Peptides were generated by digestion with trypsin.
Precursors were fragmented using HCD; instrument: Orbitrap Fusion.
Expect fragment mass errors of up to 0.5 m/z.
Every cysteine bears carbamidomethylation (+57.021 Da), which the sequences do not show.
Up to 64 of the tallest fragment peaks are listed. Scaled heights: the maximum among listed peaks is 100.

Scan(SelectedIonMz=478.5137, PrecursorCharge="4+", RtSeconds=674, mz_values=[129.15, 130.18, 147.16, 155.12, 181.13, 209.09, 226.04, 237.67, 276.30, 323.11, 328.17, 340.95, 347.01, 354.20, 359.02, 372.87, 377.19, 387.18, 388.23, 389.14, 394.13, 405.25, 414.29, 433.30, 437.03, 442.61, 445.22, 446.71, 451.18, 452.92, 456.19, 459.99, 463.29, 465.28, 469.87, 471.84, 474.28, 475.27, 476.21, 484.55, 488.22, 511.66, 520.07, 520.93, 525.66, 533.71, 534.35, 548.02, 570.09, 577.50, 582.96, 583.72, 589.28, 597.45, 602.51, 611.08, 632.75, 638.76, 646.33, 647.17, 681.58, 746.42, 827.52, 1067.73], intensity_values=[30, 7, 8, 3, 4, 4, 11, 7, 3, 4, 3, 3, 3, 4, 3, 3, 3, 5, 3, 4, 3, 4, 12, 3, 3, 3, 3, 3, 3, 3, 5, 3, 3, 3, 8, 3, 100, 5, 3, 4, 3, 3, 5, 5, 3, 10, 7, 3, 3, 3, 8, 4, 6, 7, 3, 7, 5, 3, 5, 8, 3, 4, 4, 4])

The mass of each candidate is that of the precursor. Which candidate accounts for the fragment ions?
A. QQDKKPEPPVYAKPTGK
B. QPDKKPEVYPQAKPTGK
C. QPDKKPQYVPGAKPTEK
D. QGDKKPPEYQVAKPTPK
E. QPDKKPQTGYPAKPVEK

Answer: C
Series b and y, matched ions: 5 for A, 7 for B, 15 for C, 6 for D and 8 for E.

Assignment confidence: 99%
Peak labels:
129.15	y1-18
147.16	y1
209.09	b2-17
226.04	b2
276.30	y2
377.19	y3
414.29	y8^2
474.28	y4
475.27	y4 13C
533.71	b9-18^2
597.45	b5
602.51	y5
827.52	y8